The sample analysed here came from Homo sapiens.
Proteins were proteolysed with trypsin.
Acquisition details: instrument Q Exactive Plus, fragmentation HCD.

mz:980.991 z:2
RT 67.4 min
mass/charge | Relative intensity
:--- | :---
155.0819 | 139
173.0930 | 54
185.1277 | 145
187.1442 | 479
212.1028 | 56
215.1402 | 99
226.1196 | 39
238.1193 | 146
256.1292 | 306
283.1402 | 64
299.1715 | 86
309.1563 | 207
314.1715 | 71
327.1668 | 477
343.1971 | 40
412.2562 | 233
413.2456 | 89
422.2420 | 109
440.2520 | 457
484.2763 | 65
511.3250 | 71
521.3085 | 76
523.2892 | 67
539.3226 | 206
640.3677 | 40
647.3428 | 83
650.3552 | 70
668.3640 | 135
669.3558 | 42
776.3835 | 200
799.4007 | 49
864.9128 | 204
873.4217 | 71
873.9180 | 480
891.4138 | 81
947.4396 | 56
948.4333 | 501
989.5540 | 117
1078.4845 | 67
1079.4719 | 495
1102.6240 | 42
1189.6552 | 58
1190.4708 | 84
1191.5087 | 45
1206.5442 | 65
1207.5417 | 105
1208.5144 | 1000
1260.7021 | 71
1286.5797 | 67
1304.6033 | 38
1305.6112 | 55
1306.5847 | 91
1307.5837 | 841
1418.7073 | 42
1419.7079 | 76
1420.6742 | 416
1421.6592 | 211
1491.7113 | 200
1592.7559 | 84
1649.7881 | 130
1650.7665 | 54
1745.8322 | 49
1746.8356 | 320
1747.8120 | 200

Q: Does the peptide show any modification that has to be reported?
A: Yes, a heavy SILAC label on R18.

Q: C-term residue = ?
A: Arginine, written R.

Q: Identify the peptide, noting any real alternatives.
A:
1. TIPGTALVEMGDEYAVER(+10.01) - fairly confident

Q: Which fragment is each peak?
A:
* 155.0819 = PG internal
* 173.0930 = TA internal
* 185.1277 = y1
* 187.1442 = a2
* 215.1402 = b2
* 238.1193 = PGT-H2O internal
* 256.1292 = PGT internal
* 314.1715 = y2
* 327.1668 = PGTA internal
* 343.1971 = GTAL internal
* 413.2456 = y3
* 440.2520 = PGTAL internal
* 484.2763 = y4
* 523.2892 = b6-H2O
* 539.3226 = PGTALV internal
* 647.3428 = y5
* 776.3835 = y6
* 864.9128 = y16-H2O 2+
* 873.9180 = y16 2+
* 891.4138 = y7
* 948.4333 = y8
* 1079.4719 = y9
* 1208.5144 = y10
* 1307.5837 = y11
* 1420.6742 = y12
* 1491.7113 = y13
* 1592.7559 = y14
* 1649.7881 = y15
* 1746.8356 = y16

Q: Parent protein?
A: Heterogeneous nuclear ribonucleoprotein L-like (HNRNPLL, Q8WVV9), residues 370 to 387.

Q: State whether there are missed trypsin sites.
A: No, none.

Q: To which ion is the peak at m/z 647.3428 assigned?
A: m/z 647.3428 corresponds to y5, i.e. the last 5 residues (YAVER), charge 1+.

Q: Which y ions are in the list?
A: y1, y2, y3, y4, y5, y6, y7, y8, y9, y10, y11, y12, y13, y14, y15 and y16.